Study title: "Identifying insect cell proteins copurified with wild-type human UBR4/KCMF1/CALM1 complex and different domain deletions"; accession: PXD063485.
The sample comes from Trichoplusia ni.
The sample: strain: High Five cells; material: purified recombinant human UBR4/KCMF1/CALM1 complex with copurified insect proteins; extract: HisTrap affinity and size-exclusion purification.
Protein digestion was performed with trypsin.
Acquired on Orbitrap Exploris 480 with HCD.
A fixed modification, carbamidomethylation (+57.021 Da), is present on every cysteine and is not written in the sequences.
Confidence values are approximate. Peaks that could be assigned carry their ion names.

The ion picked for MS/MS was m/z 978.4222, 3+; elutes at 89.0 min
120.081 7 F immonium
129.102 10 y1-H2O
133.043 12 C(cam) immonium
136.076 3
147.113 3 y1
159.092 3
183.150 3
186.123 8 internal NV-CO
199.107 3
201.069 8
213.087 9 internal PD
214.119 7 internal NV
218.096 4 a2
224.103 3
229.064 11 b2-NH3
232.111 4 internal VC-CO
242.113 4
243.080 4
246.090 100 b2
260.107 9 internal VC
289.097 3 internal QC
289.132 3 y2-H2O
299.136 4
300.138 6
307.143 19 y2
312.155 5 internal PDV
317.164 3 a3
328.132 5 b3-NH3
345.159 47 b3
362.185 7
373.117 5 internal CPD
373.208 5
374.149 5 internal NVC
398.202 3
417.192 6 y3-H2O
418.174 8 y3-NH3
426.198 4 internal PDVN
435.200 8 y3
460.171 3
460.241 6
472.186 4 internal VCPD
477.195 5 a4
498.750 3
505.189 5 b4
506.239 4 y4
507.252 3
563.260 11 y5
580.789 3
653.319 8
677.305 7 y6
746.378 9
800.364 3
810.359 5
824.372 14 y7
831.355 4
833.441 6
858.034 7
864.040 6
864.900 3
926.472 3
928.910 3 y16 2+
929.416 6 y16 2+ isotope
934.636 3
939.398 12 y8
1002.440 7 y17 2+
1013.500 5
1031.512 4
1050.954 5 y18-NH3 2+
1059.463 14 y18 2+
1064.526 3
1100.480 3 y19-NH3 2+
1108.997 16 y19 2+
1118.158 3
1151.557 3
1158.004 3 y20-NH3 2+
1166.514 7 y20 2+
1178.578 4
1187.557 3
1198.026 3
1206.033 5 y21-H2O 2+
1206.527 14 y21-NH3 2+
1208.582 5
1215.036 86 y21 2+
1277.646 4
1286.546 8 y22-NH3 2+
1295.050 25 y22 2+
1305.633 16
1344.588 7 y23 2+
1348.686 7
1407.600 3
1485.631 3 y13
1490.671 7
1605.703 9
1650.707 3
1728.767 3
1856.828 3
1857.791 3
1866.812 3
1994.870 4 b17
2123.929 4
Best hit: MNVCPDVNFEELSRSTDDFNGAQCK - secure, 99%
Modified residues: only the fixed ones | Formula: C120H185N35O45S3 | Precursor error: +0.7 ppm | Explained intensity: 72% | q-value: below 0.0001 | Organism: Trichoplusia ni | Neutral mass: 2932.245 Da | Residues the ladder does not order: M1-N2, E10-L12, S13-D17